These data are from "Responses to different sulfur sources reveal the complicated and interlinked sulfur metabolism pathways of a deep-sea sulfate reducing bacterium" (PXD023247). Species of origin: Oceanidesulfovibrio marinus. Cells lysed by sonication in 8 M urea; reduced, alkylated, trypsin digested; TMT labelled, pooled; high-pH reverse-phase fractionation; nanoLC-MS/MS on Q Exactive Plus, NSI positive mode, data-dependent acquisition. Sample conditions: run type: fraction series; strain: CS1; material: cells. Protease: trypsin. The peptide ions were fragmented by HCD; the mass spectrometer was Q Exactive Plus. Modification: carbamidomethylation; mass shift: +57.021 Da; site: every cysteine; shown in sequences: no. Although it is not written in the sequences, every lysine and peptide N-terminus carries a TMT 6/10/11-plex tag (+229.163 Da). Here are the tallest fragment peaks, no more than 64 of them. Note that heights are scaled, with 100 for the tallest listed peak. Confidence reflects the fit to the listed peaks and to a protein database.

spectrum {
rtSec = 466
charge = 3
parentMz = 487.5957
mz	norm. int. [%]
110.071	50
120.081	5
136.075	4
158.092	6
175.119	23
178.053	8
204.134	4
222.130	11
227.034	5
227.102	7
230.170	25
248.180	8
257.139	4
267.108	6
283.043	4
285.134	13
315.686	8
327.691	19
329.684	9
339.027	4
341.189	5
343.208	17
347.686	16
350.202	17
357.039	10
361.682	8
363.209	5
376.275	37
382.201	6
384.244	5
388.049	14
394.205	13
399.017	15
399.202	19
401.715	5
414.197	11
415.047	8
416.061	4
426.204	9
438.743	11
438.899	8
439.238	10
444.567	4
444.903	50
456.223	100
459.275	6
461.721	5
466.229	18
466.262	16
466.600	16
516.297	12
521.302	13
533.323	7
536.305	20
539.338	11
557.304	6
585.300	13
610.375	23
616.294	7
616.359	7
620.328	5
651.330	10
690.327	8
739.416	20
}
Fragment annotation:
imm. H	110.071
y1	376.275
tag ion	230.170
y3	610.375
y4	739.416
parent-CH4SO(3+) iso1	466.600
parent-CH4SO(3+)	466.262
b3-CH4SO	521.302
b3	585.300
y5(2+)	438.743
y2	539.338
b5(2+)	426.204
b4(2+)	361.682
a3	557.304
b6(2+)	461.721
b2-CH4SO	384.244
imm. Y	136.075
Putative IDs: {"AM(+15.99)HHEAYK": 0.98}
Formula: C59[13C]8H103N15[15N]2O17S
Mass error: +0.3 ppm
Matched intensity: 32%
Bond coverage: 5 of 7
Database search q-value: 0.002
Protein match: OmpA-like domain-containing protein (DQK91_12675, A0A6P1ZG84)
Organism: Oceanidesulfovibrio marinus